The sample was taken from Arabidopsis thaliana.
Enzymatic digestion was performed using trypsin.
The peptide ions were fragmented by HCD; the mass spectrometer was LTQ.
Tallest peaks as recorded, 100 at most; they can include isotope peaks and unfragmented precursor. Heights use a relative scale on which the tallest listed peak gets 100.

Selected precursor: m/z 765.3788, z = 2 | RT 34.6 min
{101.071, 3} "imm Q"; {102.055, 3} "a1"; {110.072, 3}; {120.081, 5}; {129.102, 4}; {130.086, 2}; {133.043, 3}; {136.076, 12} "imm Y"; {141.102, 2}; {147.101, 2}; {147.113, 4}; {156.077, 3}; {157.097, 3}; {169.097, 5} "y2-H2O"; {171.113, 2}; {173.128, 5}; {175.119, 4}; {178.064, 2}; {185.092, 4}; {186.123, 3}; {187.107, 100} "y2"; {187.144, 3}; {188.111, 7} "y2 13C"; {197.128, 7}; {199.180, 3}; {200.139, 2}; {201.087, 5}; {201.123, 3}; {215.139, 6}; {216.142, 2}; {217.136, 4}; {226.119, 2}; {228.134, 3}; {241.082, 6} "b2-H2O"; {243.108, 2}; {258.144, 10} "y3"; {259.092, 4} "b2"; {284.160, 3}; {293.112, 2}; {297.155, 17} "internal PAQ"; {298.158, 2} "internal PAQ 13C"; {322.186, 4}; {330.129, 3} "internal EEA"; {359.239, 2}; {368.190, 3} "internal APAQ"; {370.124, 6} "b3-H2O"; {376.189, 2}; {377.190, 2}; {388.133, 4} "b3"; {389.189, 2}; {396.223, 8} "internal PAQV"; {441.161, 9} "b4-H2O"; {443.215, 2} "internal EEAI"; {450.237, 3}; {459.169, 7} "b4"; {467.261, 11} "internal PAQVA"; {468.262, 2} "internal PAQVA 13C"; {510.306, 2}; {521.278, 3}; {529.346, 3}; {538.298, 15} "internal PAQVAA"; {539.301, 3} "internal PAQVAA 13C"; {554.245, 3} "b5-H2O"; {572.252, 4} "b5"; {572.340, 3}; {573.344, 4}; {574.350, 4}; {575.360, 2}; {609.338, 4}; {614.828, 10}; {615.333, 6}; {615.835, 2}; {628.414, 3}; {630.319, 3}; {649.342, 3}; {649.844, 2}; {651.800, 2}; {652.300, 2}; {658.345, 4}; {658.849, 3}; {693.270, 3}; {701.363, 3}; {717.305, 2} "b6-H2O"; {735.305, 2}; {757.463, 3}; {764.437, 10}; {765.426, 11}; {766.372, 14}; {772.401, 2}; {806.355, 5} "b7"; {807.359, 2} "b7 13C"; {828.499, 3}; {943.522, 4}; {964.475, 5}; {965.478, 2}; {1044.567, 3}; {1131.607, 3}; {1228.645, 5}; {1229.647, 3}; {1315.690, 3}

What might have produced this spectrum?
{"EEEAIYAPAQVAAPA": "99%"}

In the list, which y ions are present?
y2 and y3.